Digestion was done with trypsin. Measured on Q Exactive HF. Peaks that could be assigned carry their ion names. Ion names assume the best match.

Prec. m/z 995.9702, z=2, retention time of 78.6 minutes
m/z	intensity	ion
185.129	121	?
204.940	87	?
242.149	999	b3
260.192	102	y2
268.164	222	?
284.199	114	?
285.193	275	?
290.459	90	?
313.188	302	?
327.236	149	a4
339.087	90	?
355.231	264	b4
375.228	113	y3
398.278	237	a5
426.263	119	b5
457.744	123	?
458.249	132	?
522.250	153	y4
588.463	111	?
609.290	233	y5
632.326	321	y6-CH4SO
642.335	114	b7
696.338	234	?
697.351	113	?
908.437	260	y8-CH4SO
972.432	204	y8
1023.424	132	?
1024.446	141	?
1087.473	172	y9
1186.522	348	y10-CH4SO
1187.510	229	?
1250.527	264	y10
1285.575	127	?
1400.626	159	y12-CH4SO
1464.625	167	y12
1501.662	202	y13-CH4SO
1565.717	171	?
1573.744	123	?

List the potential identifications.
AGILATDVYDFESSM(ox)DIK, probability 0.99

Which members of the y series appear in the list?
y2, y3, y4, y5, y8, y9, y10 and y12.

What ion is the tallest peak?
Assignment for m/z 242.149: b3, i.e. the first 3 residues (AGI), charge 1+.

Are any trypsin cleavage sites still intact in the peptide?
Missed cleavages: none.

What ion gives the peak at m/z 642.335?
m/z 642.335 is b7: the first 7 residues (AGILATD), charge 1+.